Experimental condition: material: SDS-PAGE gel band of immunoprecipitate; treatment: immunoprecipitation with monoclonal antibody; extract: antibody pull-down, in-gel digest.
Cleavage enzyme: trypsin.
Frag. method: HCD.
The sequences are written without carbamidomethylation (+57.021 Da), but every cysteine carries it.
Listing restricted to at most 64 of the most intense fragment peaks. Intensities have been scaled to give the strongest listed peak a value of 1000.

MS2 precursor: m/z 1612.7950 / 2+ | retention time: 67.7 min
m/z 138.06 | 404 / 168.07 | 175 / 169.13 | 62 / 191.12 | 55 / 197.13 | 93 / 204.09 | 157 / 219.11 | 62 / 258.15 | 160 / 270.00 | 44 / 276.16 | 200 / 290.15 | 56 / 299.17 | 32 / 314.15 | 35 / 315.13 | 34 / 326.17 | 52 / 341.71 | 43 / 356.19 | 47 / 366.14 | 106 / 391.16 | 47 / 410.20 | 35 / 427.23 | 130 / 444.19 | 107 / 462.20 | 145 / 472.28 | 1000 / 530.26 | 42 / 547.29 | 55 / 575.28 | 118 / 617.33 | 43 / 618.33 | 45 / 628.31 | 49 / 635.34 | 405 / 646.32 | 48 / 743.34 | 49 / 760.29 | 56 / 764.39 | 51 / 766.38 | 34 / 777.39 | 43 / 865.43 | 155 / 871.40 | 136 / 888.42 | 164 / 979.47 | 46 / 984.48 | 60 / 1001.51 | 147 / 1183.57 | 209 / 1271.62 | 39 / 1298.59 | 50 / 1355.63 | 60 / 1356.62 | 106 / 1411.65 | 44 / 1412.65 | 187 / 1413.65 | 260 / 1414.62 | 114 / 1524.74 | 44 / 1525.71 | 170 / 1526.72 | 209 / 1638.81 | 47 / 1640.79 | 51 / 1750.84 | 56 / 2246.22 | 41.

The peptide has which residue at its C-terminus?
It is lysine (K).

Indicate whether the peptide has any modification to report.
Yes. To report: deamidation on N21.

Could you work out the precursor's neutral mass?
3223.575 Da; that is (m/z − 1.00728) times 2.

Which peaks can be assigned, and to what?
169.13 -> internal-PV-CO | 191.12 -> a2+ | 197.13 -> internal-PV | 219.11 -> b2+ | 258.15 -> y2-H2O+ | 276.16 -> y2+ | 290.15 -> b3+ | 314.15 -> internal-ANQ | 326.17 -> internal-PVE | 356.19 -> internal-NQL | 391.16 -> internal-FAGD | 427.23 -> internal-IANQ | 444.19 -> b5-H2O+ | 462.20 -> b5+ | 472.28 -> y4+ | 547.29 -> a6+ | 575.28 -> b6+ | 617.33 -> y5-H2O+ | 618.33 -> a7+ | 628.31 -> b7-H2O+ | 635.34 -> y5+ | 646.32 -> b7+ | 743.34 -> b8-NH3+ | 764.39 -> y6+ | 865.43 -> y7+ | 871.40 -> b9-NH3+ | 888.42 -> b9+ | 979.47 -> y8+ | 984.48 -> b10-NH3+ | 1001.51 -> b10+ | 1183.57 -> y10+ | 1298.59 -> y11+ | 1355.63 -> y12+ | 1412.65 -> y13+ | 1413.65 -> y13+ iso1 | 1525.71 -> y14+ | 1526.72 -> y14+ iso1 | 1638.81 -> y15+

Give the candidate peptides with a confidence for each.
AFAGDIANQLATDAVQILGGN(+0.98)GFNTEYPVEK, 99%